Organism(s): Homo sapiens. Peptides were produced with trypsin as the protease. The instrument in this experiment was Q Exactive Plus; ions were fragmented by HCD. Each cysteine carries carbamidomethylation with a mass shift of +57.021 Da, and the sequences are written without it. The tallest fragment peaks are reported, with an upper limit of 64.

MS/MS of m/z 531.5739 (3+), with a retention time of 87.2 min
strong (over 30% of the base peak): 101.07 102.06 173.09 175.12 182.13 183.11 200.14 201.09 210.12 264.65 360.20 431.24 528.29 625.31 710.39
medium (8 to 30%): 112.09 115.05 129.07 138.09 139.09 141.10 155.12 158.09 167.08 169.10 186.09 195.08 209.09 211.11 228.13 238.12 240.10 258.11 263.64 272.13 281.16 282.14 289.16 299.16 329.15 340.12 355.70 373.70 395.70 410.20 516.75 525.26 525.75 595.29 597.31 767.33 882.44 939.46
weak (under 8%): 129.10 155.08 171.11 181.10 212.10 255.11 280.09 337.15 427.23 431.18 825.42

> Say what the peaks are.
175.12 = y1 | 289.16 = y2 | 360.20 = y3 | 431.24 = y4 | 528.29 = y5 | 264.65 = y5++ | 228.13 = b2 | 158.09 = y1-NH3 | 272.13 = y2-NH3 | 597.31 = y6-H3PO4 | 299.16 = y6-H3PO4++ | 710.39 = y7-H3PO4 | 355.70 = y7-H3PO4++ | 825.42 = y8-H3PO4 | 882.44 = y9-H3PO4 | 939.46 = y10-H3PO4 | 210.12 = b2-H2O | 211.11 = b2-NH3 | 281.16 = b3-H2O | 282.14 = b3-NH3 | 410.20 = b4-H2O | 595.29 = b6-H2O | 767.33 = b8-H2O | 101.07 = a1 | 200.14 = a2 | 115.05 = GG internal | 141.10 = PA-CO internal | 169.10 = PA internal | 171.11 = VA internal | 173.09 = AE-CO internal | 186.09 = QG internal | 201.09 = AE internal | 240.10 = EQ-H2O internal | 258.11 = EQ internal | 329.15 = AEQ internal | 102.06 = imm(E) | 112.09 = imm(R-NH3)

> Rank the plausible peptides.
QVAEQGGDLS(+79.97)PAANR
Assignment confidence: 0.99
Lower-ranked matches: none close